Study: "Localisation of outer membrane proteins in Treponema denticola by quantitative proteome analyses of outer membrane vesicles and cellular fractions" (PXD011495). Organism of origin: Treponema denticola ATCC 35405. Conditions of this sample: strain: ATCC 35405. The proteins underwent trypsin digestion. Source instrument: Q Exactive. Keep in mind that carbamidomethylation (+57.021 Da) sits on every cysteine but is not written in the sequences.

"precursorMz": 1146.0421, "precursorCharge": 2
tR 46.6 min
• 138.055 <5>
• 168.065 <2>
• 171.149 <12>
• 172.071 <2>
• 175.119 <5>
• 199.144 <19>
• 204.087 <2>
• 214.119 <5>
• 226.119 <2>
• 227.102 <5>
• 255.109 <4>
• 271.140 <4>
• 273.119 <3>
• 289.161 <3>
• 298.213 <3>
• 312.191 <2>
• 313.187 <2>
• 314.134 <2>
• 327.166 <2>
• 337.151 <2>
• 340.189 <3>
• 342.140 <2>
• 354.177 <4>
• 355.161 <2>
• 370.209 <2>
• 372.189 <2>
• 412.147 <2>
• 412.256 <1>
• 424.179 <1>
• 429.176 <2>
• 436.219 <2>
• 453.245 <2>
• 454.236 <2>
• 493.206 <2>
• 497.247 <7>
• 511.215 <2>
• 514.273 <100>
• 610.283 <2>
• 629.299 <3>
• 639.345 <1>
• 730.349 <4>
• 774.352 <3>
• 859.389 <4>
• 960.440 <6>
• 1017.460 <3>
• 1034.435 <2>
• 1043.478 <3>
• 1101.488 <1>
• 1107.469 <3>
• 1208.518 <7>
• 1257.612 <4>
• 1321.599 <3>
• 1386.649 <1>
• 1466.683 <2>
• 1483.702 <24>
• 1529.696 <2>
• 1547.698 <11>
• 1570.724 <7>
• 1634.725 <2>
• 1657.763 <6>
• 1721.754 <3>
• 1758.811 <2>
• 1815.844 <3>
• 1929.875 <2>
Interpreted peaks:
175.119 y1
289.161 y2
514.273 y4
629.299 y5
730.349 y6
859.389 y7
960.440 y8
1107.469 y9
1208.518 y10
1321.599 y11
1547.698 y13
774.352 y13 2+
1634.725 y14
1721.754 y15
199.144 b2
298.213 b3
412.256 b4
497.247 y4-NH3
1043.478 y9-CH4SO
1257.612 y11-CH4SO
1386.649 y12-CH4SO
1483.702 y13-CH4SO
1529.696 y13-H2O
1570.724 y14-CH4SO
1657.763 y15-CH4SO
1758.811 y16-CH4SO
1929.875 y18-CH4SO
639.345 b7-H2O
171.149 a2
172.071 NG internal
214.119 VN internal
226.119 PQ internal
227.102 PE internal
255.109 NGT-H2O internal
271.140 VNG internal
273.119 NGT internal
313.187 VVN internal
314.134 SPE internal
370.209 VVNG internal
372.189 VNGT internal
Call: VVVNGTSSPEITM[Oxidation]TETDPQNR
Confidence: 0.99
Runners-up: none
Modifications: oxidation on M13 | Molecular formula: C93H155N27O38S | Theoretical neutral mass: 2290.0747 Da | Precursor mass error: -2.2 ppm | Share of listed intensity explained: 84% | Bond coverage: 16 of 20 | Protein match: Uncharacterized protein (TDE_2708, Q73J68) | Protein positions: 1091-1111 | Measured neutral mass: 2290.070 Da